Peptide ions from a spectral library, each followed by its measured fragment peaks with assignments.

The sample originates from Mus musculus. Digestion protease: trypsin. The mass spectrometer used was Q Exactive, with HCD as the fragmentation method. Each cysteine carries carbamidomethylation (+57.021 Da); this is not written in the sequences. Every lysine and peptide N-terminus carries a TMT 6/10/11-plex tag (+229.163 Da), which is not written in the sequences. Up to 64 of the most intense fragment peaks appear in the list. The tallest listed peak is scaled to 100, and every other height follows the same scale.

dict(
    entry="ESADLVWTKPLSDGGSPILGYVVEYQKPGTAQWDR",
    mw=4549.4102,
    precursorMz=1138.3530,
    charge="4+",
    peakList=[(159.092, 11, "immonium W"), (175.119, 37, "y1"), (178.892, 6), (183.149, 11, "internal PL-28"), (206.662, 7), (211.144, 8, "internal PL"), (230.170, 100, "whole tag"), (258.108, 7), (313.244, 8), (347.231, 6), (359.212, 13, "b1"), (371.194, 6), (376.276, 13), (446.242, 8, "b2"), (489.366, 8), (515.628, 8), (517.286, 10, "b3"), (529.461, 6), (554.667, 6), (588.432, 7), (591.957, 7), (595.114, 6), (632.310, 54, "b4"), (645.380, 6), (654.024, 6), (659.915, 6), (675.318, 7, "y5"), (703.445, 6), (730.927, 9), (744.926, 46, "b9^2+"), (745.384, 24, "b5"), (767.236, 8), (789.911, 11, "y11^2+"), (844.461, 43, "b6"), (850.000, 12, "b11^2+"), (854.433, 8, "y12^2+"), (903.976, 7, "y13^2+"), (904.465, 6, "y13^2+ M+1"), (930.441, 70, "y8"), (951.026, 21, "b13^2+"), (1030.532, 13, "b7"), (1031.549, 8, "b7 M+1"), (1037.570, 11), (1039.195, 6), (1042.556, 12, "b16-18^2+"), (1051.561, 33, "b16^2+"), (1120.505, 6), (1129.629, 9), (1131.588, 8, "b8"), (1156.629, 9, "b18^2+"), (1213.666, 7), (1225.655, 9), (1236.664, 7), (1241.699, 7, "b20^2+"), (1287.695, 9, "y9"), (1325.690, 9, "y22^2+"), (1415.767, 8, "y10"), (1514.441, 19), (1532.292, 12), (1545.445, 6), (1687.860, 6), (1806.947, 13, "y13"), (1807.912, 6), (1820.717, 11)]
)
Certainty: 0.99

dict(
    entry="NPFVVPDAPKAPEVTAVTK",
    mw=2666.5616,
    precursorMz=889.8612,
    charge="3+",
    peakList=[(173.150, 6), (175.156, 4), (186.153, 5), (188.160, 3), (213.087, 4, "internal PD"), (217.134, 8, "internal PF-28"), (227.103, 4, "internal PE"), (230.170, 100, "whole tag"), (245.129, 22, "internal PF"), (248.181, 3), (284.124, 5, "internal PDA"), (316.218, 21, "a1"), (344.213, 87, "b1"), (376.276, 22, "y1"), (386.261, 3), (415.271, 3, "y6-18^2+"), (441.266, 11, "b2"), (443.265, 4, "internal PFVV"), (477.323, 23, "y2"), (498.254, 3, "internal PEVTA"), (498.362, 3), (526.356, 14, "internal APK"), (560.340, 10, "a3"), (576.392, 12, "y3"), (588.335, 37, "b3"), (597.393, 8, "internal APKA"), (647.429, 9, "y4"), (659.408, 14, "a4"), (687.403, 56, "b4"), (710.440, 3), (738.437, 11, "internal PDAPK"), (748.478, 12, "y5"), (748.962, 3), (758.478, 4, "a5"), (762.454, 14, "b10^2+"), (767.169, 3), (781.475, 3), (783.974, 3), (786.471, 49, "b5"), (797.972, 10, "b11^2+"), (799.998, 20, "y11^2+"), (809.470, 8, "internal PDAPKA"), (835.517, 31, "y12^2+"), (847.548, 8, "y6"), (908.540, 4), (911.014, 3, "b13^2+"), (941.556, 23, "y14^2+"), (976.591, 3, "y7"), (991.091, 6, "y15^2+"), (998.554, 17, "b7"), (1069.593, 5, "b8"), (1073.641, 43, "y8"), (1134.647, 4), (1144.679, 11, "y9"), (1162.688, 6, "y18^2+"), (1255.729, 4), (1256.731, 6), (1442.876, 4), (1514.477, 5), (1515.913, 3), (1598.972, 5), (1726.980, 6), (1820.720, 3), (1883.086, 4)]
)
Certainty: 0.99